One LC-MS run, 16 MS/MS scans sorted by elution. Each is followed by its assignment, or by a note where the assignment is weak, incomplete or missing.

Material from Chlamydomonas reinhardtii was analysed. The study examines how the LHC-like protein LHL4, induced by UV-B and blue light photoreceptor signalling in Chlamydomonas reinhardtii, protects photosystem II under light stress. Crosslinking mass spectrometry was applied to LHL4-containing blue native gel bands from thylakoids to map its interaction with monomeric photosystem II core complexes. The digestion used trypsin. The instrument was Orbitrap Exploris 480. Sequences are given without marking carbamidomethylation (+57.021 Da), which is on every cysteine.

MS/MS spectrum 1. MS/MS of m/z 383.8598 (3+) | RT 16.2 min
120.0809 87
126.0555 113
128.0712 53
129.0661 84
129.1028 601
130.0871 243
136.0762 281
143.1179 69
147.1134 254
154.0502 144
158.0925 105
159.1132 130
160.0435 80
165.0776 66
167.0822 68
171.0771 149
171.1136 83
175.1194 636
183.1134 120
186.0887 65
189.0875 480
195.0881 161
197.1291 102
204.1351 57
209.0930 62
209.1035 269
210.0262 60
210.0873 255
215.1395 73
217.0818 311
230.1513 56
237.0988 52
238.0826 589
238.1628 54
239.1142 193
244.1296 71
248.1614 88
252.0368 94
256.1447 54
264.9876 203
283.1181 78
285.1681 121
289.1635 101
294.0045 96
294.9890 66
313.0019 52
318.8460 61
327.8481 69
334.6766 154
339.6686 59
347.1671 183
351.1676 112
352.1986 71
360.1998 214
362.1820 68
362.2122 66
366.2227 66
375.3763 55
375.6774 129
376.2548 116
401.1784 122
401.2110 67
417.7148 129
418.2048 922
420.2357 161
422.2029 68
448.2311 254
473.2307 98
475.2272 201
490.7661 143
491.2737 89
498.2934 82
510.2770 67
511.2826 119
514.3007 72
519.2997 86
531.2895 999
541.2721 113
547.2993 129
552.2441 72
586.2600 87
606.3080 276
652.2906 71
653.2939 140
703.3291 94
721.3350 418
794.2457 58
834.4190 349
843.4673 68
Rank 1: VSELDDDKTK (confident)
Monoisotopic mass: 1148.5561 Da
Precursor error: +1.3 ppm
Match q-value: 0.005
Protein's organism: Chlamydomonas reinhardtii
Peak assignments: y1-H2O at 129.1028 | y1-NH3 at 130.0871 | y1 at 147.1134 | a2 at 159.1132 | y2-H2O at 230.1513 | y2 at 248.1614 | y3 at 376.2548 | y7(2+) at 417.7148 | y8-H2O(2+) at 473.2307 | y4 at 491.2737 | y5 at 606.3080 | y6-H2O at 703.3291 | y6 at 721.3350 | y7 at 834.4190
Further peaks fit a co-eluting peptide: RQYVQDAGGR, 3+, precursor 383.86. Ions: y1 at 175.1194 | b2 at 285.1681 | y3 at 289.1635 | y4 at 360.1998 | b3 at 448.2311 | y5 at 475.2272 | b4 at 547.2993

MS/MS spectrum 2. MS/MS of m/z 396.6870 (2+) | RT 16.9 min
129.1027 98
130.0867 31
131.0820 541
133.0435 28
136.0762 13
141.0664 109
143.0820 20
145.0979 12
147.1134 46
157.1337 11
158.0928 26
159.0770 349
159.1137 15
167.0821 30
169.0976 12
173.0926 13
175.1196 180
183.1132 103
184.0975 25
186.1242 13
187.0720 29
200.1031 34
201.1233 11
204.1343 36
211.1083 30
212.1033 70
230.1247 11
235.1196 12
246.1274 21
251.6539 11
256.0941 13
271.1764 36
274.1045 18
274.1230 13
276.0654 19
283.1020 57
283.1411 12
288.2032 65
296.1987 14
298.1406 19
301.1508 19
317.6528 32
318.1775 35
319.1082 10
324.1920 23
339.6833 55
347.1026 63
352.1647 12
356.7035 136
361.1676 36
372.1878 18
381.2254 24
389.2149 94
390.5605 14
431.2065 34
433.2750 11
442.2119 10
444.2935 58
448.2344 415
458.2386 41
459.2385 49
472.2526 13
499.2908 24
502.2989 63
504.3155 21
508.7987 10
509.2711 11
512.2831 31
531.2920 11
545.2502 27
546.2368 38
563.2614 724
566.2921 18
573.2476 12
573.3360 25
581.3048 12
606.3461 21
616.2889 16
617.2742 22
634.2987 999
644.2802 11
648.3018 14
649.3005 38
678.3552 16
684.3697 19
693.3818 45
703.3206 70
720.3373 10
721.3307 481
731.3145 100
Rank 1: ASADCLR (confident)
Monoisotopic mass: 791.3596 Da
Precursor error: -0.2 ppm
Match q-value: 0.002
Protein's organism: Chlamydomonas reinhardtii
Peak assignments: a2 at 131.0820 | immonium C(cam) at 133.0435 | b2-H2O at 141.0664 | y1-NH3 at 158.0928 | b2 at 159.0770 | y1 at 175.1196 | int. AD at 187.0720 | b3-H2O at 212.1033 | int. CL-CO at 246.1274 | int. SAD-H2O at 256.0941 | y2-NH3 at 271.1764 | int. SAD at 274.1045 | int. CL at 274.1230 | int. DC at 276.0654 | y2 at 288.2032 | y5(2+) at 317.6528 | int. ADC at 347.1026 | y6-H2O(2+) at 352.1647 | y6(2+) at 361.1676 | y3-NH3 at 431.2065 | y3 at 448.2344 | y4-H2O at 545.2502 | y4-NH3 at 546.2368 | y4 at 563.2614 | y5-H2O at 616.2889 | y5-NH3 at 617.2742 | y5 at 634.2987 | y6-H2O at 703.3206 | y6 at 721.3307

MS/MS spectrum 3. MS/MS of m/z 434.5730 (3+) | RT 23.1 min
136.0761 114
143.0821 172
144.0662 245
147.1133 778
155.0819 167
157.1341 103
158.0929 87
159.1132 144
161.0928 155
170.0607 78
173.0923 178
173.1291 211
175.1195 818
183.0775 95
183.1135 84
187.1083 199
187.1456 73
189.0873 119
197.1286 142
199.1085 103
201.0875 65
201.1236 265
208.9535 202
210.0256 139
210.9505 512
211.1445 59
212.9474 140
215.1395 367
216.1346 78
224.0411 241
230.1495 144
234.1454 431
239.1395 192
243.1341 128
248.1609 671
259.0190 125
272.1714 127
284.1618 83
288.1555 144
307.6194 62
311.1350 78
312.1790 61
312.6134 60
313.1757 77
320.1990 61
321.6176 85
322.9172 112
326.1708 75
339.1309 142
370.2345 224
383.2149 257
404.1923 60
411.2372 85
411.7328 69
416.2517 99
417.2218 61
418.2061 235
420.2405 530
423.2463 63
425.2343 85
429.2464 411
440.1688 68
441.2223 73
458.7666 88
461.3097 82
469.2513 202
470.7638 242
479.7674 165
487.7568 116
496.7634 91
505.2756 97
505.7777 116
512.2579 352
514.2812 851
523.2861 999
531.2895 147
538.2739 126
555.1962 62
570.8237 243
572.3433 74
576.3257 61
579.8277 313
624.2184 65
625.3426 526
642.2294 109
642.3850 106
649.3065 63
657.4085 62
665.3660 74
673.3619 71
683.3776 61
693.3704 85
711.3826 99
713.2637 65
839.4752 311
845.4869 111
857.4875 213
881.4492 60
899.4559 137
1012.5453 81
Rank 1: [Acetyl]-TISTPEREAKK (likely)
Peak assignments: b1 at 144.0662 | y1 at 147.1133 | b2-H2O at 239.1395 | b3-H2O at 326.1708 | y7-H2O(2+) at 420.2405 | y7(2+) at 429.2464 | y8-H2O(2+) at 470.7638 | y8(2+) at 479.7674 | y9-H2O(2+) at 514.2812 | y9(2+) at 523.2861 | y10-H2O(2+) at 570.8237 | y10(2+) at 579.8277 | int. PEREAK at 711.3826 | y7-H2O at 839.4752 | y7 at 857.4875

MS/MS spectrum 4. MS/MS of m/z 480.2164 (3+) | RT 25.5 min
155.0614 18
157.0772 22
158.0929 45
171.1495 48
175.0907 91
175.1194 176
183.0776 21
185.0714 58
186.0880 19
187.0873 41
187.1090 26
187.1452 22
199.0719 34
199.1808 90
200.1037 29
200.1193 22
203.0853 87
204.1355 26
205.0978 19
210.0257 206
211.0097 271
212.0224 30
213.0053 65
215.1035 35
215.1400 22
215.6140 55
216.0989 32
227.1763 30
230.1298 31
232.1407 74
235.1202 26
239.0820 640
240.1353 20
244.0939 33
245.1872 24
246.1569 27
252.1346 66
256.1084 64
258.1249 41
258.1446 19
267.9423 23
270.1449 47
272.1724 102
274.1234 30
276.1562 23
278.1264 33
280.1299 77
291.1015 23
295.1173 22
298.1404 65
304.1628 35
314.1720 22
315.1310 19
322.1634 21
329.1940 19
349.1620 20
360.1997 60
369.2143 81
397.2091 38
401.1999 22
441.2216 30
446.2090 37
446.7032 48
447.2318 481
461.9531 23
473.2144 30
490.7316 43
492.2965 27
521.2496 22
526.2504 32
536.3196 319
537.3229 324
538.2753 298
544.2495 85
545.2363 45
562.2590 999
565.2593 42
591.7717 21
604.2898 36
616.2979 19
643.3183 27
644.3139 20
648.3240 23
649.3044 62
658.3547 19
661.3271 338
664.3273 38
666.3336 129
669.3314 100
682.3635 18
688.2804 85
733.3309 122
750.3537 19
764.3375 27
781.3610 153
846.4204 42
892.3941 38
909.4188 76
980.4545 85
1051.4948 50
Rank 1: not identified
Seems to contain ions of: AWMAAQDQPHER, 3+, precursor 480.55. Ions: y1 at 175.1194 | b2 at 258.1249 | y2 at 304.1628 | y3 at 441.2216 | y4 at 538.2753 | y5 at 666.3336 | y6 at 781.3610 | y7 at 909.4188 | y8 at 980.4545 | y9 at 1051.4948

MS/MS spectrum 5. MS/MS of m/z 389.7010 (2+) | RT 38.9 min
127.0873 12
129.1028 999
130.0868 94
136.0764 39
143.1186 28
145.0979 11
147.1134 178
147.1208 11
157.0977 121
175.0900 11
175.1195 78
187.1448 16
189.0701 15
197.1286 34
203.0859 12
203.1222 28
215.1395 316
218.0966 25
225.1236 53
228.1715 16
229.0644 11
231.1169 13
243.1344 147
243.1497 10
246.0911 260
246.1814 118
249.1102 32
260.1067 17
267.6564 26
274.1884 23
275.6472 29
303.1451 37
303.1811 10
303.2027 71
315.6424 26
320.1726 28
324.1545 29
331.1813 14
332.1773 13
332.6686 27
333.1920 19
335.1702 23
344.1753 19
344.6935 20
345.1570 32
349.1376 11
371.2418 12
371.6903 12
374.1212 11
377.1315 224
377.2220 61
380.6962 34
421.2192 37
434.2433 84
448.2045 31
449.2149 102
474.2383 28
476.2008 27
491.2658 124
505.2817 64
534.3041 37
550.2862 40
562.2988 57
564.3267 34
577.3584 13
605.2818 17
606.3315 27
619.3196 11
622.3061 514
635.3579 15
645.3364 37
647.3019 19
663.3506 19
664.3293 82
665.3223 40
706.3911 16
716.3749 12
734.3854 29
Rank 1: GVMNMVK (probable)
Monoisotopic mass: 777.3877 Da
Precursor error: -0.3 ppm
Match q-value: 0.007
Protein's organism: Chlamydomonas reinhardtii
Peak assignments: a2 at 129.1028 | y1-NH3 at 130.0868 | y1 at 147.1134 | b2 at 157.0977 | int. VM-CO at 203.1222 | int. MN-CO at 218.0966 | y2-H2O at 228.1715 | int. VM at 231.1169 | int. MN at 246.0911 | y2 at 246.1814 | y5-NH3(2+) at 303.1451 | int. VMN at 345.1570 | int. MNM at 377.1315 | y3 at 377.2220 | precursor-H2O(2+) at 380.6962 | y4-NH3 at 474.2383 | int. VMNM at 476.2008 | y4 at 491.2658 | y5-NH3 at 605.2818 | y5 at 622.3061

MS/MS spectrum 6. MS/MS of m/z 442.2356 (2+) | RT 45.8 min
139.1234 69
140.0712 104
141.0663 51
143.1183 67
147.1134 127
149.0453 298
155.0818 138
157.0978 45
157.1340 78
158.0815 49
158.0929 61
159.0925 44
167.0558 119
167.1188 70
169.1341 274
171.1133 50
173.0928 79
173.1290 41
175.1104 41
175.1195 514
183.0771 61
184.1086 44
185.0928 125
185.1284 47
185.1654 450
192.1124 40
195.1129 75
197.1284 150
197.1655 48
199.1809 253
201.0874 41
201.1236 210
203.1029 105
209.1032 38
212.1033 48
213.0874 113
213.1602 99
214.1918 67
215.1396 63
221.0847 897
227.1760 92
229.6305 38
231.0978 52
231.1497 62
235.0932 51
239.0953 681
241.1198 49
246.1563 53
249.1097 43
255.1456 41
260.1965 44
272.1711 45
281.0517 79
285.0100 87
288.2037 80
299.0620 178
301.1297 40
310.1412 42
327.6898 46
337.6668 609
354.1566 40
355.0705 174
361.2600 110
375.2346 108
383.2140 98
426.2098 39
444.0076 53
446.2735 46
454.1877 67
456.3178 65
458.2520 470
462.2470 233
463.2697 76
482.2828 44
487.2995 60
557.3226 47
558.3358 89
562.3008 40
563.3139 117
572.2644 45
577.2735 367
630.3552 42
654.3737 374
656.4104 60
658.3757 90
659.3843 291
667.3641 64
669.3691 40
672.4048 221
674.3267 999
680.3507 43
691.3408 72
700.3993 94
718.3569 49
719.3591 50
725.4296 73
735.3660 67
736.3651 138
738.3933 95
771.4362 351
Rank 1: unidentified

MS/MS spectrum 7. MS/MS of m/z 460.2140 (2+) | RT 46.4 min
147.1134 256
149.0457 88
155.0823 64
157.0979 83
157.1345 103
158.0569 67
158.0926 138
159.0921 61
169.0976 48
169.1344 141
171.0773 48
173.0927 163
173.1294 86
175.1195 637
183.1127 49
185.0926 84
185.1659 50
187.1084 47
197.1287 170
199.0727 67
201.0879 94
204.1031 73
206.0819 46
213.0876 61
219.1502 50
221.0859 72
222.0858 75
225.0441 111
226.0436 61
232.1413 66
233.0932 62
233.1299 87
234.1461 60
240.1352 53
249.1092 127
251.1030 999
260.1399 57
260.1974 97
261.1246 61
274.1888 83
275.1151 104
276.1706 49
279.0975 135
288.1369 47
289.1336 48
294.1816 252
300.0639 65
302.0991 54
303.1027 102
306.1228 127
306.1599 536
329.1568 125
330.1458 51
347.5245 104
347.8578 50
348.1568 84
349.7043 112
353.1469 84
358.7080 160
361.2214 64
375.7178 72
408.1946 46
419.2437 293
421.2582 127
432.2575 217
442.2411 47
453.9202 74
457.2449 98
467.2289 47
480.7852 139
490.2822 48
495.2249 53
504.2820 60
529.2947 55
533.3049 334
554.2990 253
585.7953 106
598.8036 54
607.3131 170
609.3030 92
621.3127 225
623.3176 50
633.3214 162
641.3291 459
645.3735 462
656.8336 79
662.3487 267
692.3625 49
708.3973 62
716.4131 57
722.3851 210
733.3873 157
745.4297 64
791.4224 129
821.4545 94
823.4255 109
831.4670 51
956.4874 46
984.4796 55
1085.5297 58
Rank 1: DYSPYFK (likely)
Peak assignments: y1 at 147.1134 | a2 at 251.1030 | y2-H2O at 276.1706 | b2 at 279.0975 | y2 at 294.1816 | int. YSP-H2O at 330.1458 | int. YSP at 348.1568 | int. PYF at 408.1946 | y3 at 457.2449 | int. SPYF at 495.2249 | y4 at 554.2990 | y5-H2O at 623.3176 | y5 at 641.3291

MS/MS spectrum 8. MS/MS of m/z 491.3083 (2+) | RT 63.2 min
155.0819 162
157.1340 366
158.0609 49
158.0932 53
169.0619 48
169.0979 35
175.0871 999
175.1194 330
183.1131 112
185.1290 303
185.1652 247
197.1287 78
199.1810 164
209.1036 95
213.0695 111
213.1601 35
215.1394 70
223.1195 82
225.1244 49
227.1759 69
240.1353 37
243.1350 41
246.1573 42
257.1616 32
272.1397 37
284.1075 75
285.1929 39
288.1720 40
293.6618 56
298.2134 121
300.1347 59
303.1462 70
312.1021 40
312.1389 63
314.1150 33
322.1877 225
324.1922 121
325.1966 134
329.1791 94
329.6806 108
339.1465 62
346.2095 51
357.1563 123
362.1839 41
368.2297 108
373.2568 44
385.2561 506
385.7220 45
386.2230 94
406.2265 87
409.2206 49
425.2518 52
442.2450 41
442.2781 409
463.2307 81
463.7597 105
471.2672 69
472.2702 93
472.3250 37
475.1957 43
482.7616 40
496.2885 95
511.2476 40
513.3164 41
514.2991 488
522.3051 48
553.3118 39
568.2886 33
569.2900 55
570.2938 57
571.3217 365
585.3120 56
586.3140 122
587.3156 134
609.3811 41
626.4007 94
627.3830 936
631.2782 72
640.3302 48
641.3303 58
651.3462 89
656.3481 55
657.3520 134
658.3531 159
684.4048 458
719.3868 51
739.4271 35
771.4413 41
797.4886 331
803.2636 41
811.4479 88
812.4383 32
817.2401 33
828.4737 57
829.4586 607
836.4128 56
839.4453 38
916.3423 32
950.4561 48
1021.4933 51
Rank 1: ALLIEPAVR (probable)
Monoisotopic mass: 980.6019 Da
Precursor error: +0.2 ppm
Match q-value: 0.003
Protein's organism: Chlamydomonas reinhardtii
Peak assignments: a2 at 157.1340 | y1-NH3 at 158.0932 | y1 at 175.1194 | b2 at 185.1290 | y2-NH3 at 257.1616 | b3 at 298.2134 | y4-NH3 at 425.2518 | y4 at 442.2781 | y5-H2O at 553.3118 | y5 at 571.3217 | y6 at 684.4048 | y7 at 797.4886

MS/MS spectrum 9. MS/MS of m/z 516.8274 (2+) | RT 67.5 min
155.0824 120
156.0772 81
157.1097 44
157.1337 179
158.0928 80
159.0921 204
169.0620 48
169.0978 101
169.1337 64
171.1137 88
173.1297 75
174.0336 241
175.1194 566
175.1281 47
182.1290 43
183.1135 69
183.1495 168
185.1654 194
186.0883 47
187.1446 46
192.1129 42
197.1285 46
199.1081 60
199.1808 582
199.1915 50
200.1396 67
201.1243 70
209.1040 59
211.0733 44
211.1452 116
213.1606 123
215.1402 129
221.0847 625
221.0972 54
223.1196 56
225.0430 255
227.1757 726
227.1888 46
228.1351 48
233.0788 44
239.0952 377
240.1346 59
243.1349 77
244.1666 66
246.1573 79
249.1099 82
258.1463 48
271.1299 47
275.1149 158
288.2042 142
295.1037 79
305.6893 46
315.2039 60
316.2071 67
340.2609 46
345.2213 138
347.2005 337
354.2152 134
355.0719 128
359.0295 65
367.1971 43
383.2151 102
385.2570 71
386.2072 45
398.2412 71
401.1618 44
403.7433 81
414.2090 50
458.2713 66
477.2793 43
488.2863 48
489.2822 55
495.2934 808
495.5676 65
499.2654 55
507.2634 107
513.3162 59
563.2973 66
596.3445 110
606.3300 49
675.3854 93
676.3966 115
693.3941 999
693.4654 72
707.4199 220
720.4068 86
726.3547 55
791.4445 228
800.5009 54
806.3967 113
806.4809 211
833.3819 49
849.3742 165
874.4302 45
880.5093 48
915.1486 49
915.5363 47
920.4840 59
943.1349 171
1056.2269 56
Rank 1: LLLPTPPGPK (probable)
Monoisotopic mass: 1031.6379 Da
Precursor error: +2.3 ppm
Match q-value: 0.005
Protein's organism: Chlamydomonas reinhardtii
Peak assignments: a2 at 199.1808 | b2 at 227.1757 | y2 at 244.1666 | b3 at 340.2609 | y7(2+) at 347.2005 | y4 at 398.2412 | y8(2+) at 403.7433 | y5 at 495.2934 | y6 at 596.3445 | y7-H2O at 675.3854 | y7 at 693.3941 | y8 at 806.4809

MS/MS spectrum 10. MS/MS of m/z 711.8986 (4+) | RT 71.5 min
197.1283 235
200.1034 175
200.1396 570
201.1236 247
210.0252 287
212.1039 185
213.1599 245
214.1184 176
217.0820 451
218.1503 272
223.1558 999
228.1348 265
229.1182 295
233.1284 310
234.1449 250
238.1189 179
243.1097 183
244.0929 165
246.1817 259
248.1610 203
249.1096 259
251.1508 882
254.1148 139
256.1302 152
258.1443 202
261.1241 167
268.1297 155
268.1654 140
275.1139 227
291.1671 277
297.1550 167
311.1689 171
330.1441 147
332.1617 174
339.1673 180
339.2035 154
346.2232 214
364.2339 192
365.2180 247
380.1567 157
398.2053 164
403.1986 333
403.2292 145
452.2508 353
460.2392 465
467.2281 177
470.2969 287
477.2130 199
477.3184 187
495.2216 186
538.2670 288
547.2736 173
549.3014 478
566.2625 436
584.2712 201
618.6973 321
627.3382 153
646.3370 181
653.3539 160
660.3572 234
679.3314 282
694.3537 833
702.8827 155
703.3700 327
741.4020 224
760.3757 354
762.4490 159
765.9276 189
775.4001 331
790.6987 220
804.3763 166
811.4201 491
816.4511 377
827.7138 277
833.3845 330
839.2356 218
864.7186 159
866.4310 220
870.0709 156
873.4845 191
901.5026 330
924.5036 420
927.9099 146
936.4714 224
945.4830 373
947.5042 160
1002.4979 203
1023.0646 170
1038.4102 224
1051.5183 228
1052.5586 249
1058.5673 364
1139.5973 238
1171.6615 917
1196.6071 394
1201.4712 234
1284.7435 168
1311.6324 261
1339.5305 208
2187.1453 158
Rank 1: LVINSTTASGVGITATAVQKGDKLDASVK (probable)
Monoisotopic mass: 2843.5604 Da
Precursor error: +1.7 ppm
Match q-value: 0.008
Protein's organism: Chlamydomonas reinhardtii
Peak assignments: b2 at 213.1599 | y2 at 246.1817 | y15(2+) at 765.9276 | y16(2+) at 816.4511 | y18(2+) at 901.5026 | y21(2+) at 1023.0646

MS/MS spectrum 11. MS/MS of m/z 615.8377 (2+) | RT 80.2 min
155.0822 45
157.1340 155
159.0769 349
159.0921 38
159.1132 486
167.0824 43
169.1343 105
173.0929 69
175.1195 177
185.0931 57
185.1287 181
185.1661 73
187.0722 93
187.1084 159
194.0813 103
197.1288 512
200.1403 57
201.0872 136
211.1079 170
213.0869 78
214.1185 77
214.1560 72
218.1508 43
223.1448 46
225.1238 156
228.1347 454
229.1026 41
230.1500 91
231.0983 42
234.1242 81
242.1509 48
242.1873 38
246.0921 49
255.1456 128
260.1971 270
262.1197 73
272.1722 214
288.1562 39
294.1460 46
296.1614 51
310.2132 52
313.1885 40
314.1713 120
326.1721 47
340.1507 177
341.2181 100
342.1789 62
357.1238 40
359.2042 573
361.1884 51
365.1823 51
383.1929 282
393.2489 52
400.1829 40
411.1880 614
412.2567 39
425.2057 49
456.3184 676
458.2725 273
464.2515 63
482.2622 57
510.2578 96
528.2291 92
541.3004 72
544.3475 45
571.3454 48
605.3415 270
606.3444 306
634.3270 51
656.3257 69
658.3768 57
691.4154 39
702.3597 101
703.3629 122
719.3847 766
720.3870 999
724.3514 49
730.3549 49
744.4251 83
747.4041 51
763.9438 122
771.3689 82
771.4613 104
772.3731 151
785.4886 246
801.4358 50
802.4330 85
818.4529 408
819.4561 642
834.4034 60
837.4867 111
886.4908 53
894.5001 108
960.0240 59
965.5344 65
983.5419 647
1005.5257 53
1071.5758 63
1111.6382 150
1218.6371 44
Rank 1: no confident match

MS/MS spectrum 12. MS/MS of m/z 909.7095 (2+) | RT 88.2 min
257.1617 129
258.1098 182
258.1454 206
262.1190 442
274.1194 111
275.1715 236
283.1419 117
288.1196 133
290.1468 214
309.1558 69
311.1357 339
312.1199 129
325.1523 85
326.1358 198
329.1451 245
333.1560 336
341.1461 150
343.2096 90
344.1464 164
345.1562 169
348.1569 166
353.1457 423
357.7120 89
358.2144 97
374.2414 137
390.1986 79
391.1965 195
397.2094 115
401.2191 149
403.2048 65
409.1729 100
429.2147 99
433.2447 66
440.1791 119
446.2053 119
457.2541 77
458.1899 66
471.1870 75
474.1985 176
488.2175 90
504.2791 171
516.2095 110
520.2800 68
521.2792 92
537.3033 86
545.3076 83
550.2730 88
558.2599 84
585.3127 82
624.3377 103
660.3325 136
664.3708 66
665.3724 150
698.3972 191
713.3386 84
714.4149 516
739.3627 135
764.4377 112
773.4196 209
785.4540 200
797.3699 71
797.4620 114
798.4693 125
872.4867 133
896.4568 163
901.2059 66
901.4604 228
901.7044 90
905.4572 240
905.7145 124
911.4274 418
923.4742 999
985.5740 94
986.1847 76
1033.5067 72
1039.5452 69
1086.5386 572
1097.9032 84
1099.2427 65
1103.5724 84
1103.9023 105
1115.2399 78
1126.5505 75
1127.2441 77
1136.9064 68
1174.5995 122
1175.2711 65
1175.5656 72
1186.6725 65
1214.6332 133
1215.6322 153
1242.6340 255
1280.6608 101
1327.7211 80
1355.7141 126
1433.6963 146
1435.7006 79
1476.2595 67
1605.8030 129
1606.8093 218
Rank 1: unassigned

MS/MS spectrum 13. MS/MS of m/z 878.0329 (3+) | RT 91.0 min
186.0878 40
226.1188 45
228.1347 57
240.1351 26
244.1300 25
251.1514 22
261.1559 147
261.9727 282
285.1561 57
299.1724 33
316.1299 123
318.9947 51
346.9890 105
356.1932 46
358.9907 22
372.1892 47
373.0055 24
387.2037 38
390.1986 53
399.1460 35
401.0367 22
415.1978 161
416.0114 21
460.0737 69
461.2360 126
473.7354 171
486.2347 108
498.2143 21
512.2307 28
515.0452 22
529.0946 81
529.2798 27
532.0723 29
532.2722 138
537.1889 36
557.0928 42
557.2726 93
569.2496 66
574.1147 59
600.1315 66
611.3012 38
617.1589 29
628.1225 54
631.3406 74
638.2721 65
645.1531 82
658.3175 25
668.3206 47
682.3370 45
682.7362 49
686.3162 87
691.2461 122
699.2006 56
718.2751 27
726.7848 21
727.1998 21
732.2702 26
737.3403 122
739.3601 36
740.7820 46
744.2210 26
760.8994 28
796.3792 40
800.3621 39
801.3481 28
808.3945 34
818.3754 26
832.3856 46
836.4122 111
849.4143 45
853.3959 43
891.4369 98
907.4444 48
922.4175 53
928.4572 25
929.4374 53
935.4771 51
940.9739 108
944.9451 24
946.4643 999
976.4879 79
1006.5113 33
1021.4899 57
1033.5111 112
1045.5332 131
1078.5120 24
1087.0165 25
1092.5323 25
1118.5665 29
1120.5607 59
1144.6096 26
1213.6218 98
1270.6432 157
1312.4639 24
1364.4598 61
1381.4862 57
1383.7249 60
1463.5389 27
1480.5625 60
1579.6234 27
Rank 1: unknown

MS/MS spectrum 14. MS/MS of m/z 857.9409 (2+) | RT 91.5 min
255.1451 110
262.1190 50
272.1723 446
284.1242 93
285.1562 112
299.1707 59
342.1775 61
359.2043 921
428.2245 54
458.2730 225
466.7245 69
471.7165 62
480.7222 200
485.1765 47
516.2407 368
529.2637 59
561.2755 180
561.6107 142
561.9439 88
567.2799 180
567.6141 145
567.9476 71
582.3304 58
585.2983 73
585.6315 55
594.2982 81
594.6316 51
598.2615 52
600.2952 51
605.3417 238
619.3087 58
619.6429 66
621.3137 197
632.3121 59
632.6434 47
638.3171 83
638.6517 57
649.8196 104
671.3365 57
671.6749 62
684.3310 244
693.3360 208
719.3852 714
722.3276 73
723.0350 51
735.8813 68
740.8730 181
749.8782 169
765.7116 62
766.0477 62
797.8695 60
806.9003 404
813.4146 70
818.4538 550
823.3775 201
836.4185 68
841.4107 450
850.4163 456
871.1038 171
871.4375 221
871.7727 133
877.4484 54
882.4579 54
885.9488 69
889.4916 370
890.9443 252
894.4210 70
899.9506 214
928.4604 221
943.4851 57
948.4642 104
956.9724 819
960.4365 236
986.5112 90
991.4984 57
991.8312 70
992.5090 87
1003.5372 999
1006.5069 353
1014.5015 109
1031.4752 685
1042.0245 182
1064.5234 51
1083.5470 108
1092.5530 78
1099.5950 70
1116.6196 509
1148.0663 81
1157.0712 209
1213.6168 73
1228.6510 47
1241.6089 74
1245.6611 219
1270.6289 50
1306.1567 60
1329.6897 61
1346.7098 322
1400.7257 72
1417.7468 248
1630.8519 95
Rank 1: none found
Seems to contain ions of: RAAEYMTHAPLGSLNSVGGVATEINAVNFVSPR, 4+, precursor 857.94. Ions: y2 at 272.1723 | y3 at 359.2043 | b4 at 428.2245 | y4 at 458.2730 | y5 at 605.3417 | y6 at 719.3852 | b6 at 722.3276 | y7 at 818.4538 | b7 at 823.3775 | y8 at 889.4916 | b8 at 960.4365 | y9 at 1003.5372 | b9 at 1031.4752 | y10 at 1116.6196 | b11 at 1241.6089 | y11 at 1245.6611 | y12 at 1346.7098 | y13 at 1417.7468 | y16 at 1630.8519

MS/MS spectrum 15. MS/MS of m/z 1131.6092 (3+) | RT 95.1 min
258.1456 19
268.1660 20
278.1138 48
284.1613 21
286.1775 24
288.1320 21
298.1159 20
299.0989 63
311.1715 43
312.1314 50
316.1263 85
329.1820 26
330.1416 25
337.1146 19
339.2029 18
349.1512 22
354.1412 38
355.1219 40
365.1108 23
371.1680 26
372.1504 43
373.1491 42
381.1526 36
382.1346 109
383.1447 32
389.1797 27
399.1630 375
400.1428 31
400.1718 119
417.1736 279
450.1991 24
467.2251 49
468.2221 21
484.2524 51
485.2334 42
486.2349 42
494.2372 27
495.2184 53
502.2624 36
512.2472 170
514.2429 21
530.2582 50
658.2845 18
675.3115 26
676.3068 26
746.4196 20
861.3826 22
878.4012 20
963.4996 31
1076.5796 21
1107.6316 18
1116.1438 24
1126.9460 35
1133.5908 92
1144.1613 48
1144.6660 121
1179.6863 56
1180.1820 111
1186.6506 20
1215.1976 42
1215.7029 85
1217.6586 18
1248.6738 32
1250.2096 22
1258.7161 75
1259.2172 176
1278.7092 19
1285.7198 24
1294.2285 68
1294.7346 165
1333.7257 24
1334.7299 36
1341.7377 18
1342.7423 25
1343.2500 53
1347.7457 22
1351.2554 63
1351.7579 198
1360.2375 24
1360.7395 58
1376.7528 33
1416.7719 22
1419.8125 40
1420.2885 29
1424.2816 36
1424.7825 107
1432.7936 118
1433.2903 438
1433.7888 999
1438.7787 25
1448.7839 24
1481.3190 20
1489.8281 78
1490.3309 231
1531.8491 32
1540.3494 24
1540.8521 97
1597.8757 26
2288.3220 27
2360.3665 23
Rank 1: no peptide assigned

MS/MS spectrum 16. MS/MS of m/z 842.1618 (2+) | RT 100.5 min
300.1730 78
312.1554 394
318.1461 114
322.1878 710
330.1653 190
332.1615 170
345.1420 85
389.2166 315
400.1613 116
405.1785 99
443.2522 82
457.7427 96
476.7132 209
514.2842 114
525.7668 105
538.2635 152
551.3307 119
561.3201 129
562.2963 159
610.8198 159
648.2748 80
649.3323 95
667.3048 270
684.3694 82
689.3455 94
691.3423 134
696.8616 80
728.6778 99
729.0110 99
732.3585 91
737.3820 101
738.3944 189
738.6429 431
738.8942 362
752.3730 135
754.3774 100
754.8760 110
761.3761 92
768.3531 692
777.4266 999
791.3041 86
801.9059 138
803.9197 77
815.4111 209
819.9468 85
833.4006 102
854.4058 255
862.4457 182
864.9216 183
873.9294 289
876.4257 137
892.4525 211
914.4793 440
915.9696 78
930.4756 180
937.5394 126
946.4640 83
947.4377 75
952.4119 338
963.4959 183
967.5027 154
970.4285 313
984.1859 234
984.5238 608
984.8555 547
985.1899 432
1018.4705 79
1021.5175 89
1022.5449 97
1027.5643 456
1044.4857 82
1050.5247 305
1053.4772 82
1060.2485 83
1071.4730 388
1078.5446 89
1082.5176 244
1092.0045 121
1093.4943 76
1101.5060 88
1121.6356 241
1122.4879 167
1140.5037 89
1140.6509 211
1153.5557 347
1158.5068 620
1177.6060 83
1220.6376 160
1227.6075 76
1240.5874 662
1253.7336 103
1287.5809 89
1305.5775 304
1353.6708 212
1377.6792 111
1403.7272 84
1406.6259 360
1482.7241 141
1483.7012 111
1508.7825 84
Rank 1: no peptide assigned